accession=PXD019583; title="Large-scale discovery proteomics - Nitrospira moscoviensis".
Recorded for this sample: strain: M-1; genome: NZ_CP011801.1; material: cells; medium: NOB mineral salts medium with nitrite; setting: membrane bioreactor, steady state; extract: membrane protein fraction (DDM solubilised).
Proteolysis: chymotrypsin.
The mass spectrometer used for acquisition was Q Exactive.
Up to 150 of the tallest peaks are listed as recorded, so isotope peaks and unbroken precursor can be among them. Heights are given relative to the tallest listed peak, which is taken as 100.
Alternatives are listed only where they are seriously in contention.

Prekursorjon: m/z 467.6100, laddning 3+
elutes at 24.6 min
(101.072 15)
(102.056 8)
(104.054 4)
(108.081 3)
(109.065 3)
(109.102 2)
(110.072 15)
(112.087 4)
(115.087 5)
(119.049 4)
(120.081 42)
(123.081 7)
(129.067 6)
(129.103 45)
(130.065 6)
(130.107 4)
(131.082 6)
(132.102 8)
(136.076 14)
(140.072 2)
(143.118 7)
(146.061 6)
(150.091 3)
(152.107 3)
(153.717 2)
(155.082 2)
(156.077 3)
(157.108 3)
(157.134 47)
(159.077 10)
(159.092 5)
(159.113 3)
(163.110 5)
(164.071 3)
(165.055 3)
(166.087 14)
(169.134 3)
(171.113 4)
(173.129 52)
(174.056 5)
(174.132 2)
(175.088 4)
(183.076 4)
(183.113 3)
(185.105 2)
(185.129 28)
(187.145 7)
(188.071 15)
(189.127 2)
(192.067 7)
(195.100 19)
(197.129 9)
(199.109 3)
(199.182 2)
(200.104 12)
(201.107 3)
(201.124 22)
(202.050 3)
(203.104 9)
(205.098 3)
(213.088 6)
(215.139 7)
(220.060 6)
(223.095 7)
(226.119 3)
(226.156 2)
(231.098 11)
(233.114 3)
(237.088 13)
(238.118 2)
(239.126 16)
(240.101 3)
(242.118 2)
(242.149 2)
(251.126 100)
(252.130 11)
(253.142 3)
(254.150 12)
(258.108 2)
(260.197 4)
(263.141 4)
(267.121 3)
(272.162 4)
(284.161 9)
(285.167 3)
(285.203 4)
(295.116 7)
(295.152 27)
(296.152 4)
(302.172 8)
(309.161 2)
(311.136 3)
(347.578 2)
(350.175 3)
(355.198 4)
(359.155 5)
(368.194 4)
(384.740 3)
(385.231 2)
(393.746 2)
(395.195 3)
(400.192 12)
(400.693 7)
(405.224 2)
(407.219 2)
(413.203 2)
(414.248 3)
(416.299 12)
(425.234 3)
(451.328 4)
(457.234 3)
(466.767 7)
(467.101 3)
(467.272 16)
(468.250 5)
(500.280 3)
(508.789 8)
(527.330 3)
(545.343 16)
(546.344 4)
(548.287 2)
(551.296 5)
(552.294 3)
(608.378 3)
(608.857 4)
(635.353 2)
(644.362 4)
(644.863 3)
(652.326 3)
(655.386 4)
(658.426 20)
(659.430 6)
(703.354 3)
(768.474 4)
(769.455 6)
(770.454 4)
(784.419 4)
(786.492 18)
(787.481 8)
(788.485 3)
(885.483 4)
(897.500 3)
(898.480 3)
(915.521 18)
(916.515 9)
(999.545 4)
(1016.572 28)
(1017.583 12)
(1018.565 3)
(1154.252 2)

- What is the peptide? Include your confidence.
  IASLTEQIERKL (near certain)

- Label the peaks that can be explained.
  a2 = 157.134; b2 = 185.129; y8 = 1016.572; y5 = 658.426; y6 = 786.492; y7 = 915.521; y4 = 545.343; Imm-Q = 101.072; y3 = 416.299; b3-H2O = 254.150; y8 M+1 = 1017.583; internal-SLT-H2O = 284.161; y1 = 132.102; y8²⁺ = 508.789; Imm-E = 102.056; internal-SLT = 302.172; y6-NH3 = 769.455; y5 M+1 = 659.430; internal-TEQ = 359.155; y2 = 260.197; Imm-R-NH3 = 112.087; y10²⁺ = 608.857; y8-NH3 = 999.545; y4 M+1 = 546.344; b3 = 272.162; y11²⁺ = 644.362; y6-H2O = 768.474; y6-NH3 M+1 = 770.454; y4-H2O = 527.330; y6-H2O²⁺ = 384.740; internal-ERK = 414.248; internal-SLT-H2O M+1 = 285.167; y11²⁺ M+1 = 644.863; y7-H2O = 897.500; y8-NH3²⁺ = 500.280; b11²⁺ = 635.353; y6-NH3²⁺ = 385.231; y6²⁺ = 393.746

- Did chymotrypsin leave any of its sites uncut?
  Yes: after L4 (1 in all).

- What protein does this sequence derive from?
  Putative Surface antigen D15 (NITMOv2_0725, A0A0K2G862), residues 98 to 109.

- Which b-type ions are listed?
  b2, b3 and b11.